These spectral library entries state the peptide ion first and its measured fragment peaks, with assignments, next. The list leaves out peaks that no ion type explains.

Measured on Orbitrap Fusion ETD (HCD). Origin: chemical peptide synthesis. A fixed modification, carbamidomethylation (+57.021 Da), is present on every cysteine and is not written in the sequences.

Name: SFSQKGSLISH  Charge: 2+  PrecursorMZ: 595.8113
101.070 4 Imm-Q
110.071 44 Imm-H
120.080 17 Imm-F
156.076 100 y1+
201.123 17 int. SL
207.112 66 a2+
216.097 12 int. SQ
225.098 28 y2-H2O+
235.108 37 b2+
243.108 79 y2+
322.141 6 b3+
356.194 6 y3+
426.242 5 y8-H2O++
432.185 4 b4-H2O+
469.759 4 y9-H2O++
478.761 56 y9++
552.298 6 y10++
578.291 16 b5+
586.809 35 precursor-H2O++
587.298 21 precursor-NH3++
613.330 45 y6+
635.310 4 b6+
741.423 36 y7+
835.425 13 b8+
852.460 5 y8-NH3+
948.514 16 b9+
956.513 29 y9+
Chance of being right: 0.99

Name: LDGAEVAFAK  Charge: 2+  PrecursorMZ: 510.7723
101.071 4 int. GA-CO
102.055 3 Imm-E
120.081 15 Imm-F
129.066 4 int. GA
129.102 12 y1-H2O+
130.086 5 y1-NH3+
143.118 4 int. VA-CO
147.113 13 y1+
171.113 2 int. VA
201.123 40 a2+
218.150 11 y2+
229.118 39 b2+
244.092 5 int. DGA
258.110 3 int. GAE
286.139 16 b3+
300.154 2 int. AEV
329.182 3 a4+
339.167 3 b4-H2O+
357.178 7 b4+
365.218 19 y3+
373.137 4 int. DGAE
436.256 23 y4+
501.768 5 precursor-H2O++
502.261 4 precursor-NH3++
535.325 20 y5+
664.366 40 y6+
735.405 9 y7+
792.424 100 y8+
874.434 3 b9+
889.444 10 y9-H2O+
907.451 80 y9+
Chance of being right: 0.99

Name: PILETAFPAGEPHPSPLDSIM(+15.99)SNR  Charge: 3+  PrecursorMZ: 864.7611
110.071 9 Imm-H
120.081 11 Imm-F
183.149 100 a2+
207.123 13 int. PH-CO
211.144 74 b2+
215.139 21 int. LE-CO
226.117 10 int. PAG
235.119 35 int. PH
243.133 23 int. LE
284.125 5 int. GEP
324.228 20 b3+
355.162 20 int. PAGE
453.272 28 b4+
536.305 9 b5-H2O+
554.316 9 b5+
589.267 14 int. PAGEPH
607.346 10 b6-H2O+
616.800 11 y11++
625.356 18 b6+
659.346 22 y6-CH4SO+
685.328 9 y12++
701.856 15 y13-CH4SO++
723.342 19 y6+
733.856 32 y13++
772.422 13 b7+
826.888 10 y15++
827.397 16 y15++ M+1
878.933 46 y17-CH4SO++
901.924 5 y17-H2O++
902.437 9 y17-H2O++ M+1
910.931 94 y17++
952.463 26 y18-CH4SO++
984.476 48 y18++
984.965 34 y18++ M+1
987.990 9 y19-CH4SO++
1019.988 24 y19++
1038.502 16 y20-CH4SO++
1048.505 18 y9+
1070.506 31 y20++
1103.034 11 y21-CH4SO++
1135.041 19 y21++
1135.526 31 y10+
1159.574 17 y22-CH4SO++
1168.592 45 y11-CH4SO+
1191.581 16 y22++
1192.071 26 y22++ M+1
1232.592 65 y11+
1402.714 13 y13-CH4SO+
1403.697 5 y13-CH4SO+ M+1
1466.691 10 y13+
Chance of being right: 0.99

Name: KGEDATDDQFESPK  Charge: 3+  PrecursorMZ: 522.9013
101.071 18 Imm-Q
102.055 11 Imm-E
120.081 93 Imm-F
129.102 100 y1-H2O+
130.086 12 y1-NH3+
147.112 49 y1+
244.166 70 y2+
292.637 10 b6-H2O++
331.198 41 y3+
430.189 18 b4+
442.227 15 y4-H2O+
460.239 39 y4+
474.212 38 y8-H2O++
474.707 13 y8-NH3++
501.230 68 b5+
584.270 16 b6-H2O+
602.281 38 b6+
607.308 81 y5+
699.305 11 b7-H2O+
717.305 39 b7+
718.332 63 y6-NH3+
735.361 20 y6+
832.332 36 b8+
833.368 12 y7-NH3+
850.385 16 y7+
947.413 14 y8-H2O+
960.404 13 b9+
961.392 11 b9+ M+1
Chance of being right: 0.99

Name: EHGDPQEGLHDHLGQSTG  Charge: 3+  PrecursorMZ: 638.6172
101.071 13 Imm-Q
110.071 31 Imm-H
177.087 51 y2+
189.087 32 int. ST
226.119 14 int. PQ
246.108 13 y3-H2O+
249.098 82 b2-H2O+
264.119 13 y3+
267.109 100 b2+
421.145 89 b4-H2O+
439.157 47 b4+
595.603 29 y17+++
595.933 52 y17+++ M+1
632.615 61 precursor-H2O+++
632.948 100 precursor-H2O+++ M+1
667.779 39 b12-H2O++
676.783 29 b12++
724.315 20 b13-H2O++
733.325 19 b13++
738.347 64 y14++
752.834 36 b14-H2O++
761.841 45 b14++
814.371 14 y8+
816.859 50 b15-H2O++
824.372 39 y16++
860.374 23 b16-H2O++
951.428 16 y9+
Chance of being right: 0.99

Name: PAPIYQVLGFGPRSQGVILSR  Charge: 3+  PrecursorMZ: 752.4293
120.081 4 Imm-F
136.076 5 Imm-Y
141.102 14 a2+
169.097 15 b2+
175.119 3 y1+
183.149 29 int. PI-CO
211.144 17 int. PI
266.151 4 b3+
292.129 3 int. YQ
351.240 2 a4+
374.208 6 int. PIY
379.234 4 b4+
391.194 1 int. YQV
502.266 6 int. PIYQ
556.828 3 y10++
585.340 6 y11++
601.333 4 int. PIYQV
658.873 6 y12++
687.386 26 y13++
696.397 34 y19+++
714.422 2 int. PIYQVL
720.075 3 y20+++
720.414 5 y20+++ M+1
743.929 34 y14++
793.462 30 y15++
848.491 1 y16-H2O++
848.979 5 y16-NH3++
857.491 42 y16++
939.023 100 y17++
995.563 24 y18++
1044.092 56 y19++
1079.612 7 y20++
Chance of being right: 0.99